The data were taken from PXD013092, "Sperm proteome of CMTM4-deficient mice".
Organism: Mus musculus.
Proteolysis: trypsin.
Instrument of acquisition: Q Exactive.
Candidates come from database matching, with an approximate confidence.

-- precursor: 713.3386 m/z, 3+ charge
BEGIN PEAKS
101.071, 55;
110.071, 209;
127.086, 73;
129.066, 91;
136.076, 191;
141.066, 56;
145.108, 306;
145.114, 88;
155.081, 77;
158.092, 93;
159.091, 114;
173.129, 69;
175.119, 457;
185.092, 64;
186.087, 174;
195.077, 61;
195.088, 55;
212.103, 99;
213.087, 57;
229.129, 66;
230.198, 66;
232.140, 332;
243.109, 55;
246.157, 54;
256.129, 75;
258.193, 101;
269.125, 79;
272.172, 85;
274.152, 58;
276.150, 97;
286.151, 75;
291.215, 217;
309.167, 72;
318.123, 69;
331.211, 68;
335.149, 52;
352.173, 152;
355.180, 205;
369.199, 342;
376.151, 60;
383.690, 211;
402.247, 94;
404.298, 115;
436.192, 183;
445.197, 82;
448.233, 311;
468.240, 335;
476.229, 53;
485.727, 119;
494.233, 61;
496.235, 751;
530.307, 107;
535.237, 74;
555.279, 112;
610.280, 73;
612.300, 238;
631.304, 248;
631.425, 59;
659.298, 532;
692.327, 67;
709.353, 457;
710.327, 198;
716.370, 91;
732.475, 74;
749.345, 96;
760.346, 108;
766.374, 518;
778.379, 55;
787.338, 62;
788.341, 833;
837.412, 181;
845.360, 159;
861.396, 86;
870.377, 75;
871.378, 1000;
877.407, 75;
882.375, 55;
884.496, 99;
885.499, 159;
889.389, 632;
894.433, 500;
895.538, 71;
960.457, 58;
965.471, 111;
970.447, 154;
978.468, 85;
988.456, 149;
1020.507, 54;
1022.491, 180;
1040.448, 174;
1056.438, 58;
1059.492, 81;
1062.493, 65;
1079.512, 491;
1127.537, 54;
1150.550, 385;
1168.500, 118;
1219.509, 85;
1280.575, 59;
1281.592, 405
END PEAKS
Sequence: (itraq4)-MGYYETVAGGAGAGPGWHGR
Conf.: secure, 99%
PTMs: an iTRAQ 4-plex tag on the N-terminus
Calculated monoisotopic mass: 2136.9921 Da
Error: +0.9 ppm
Peaks accounted for: 175.12 y1, 232.14 y2, 369.20 y3, 555.28 y4, 612.30 y5, 709.35 y6, 355.18 y6 2+, 766.37 y7, 383.69 y7 2+, 837.41 y8, 894.43 y9, 965.47 y10, 1022.49 y11, 1079.51 y12, 1150.55 y13, 276.15 b1, 496.24 b3, 659.30 b4, 788.34 b5, 889.39 b6, 988.46 b7, 1059.49 b8, 158.09 y1-NH3, 352.17 y3-NH3, 692.33 y6-NH3, 749.35 y7-NH3, 877.41 y9-NH3, 1062.49 y12-NH3, 871.38 b6-H2O, 970.45 b7-H2O, 468.24 a3, 631.30 a4, 760.35 a5, 861.40 a6, 960.46 a7, 101.07 internal-AG-CO, 127.09 internal-GP-CO, 129.07 internal-AG, 155.08 internal-GP, 186.09 internal-AGG, 195.09 internal-HG, 212.10 internal-GPG, 243.11 internal-GGAG, 535.24 internal-PGWHG, 110.07 immonium H, 136.08 immonium Y, 159.09 immonium W, 145.11 intact tag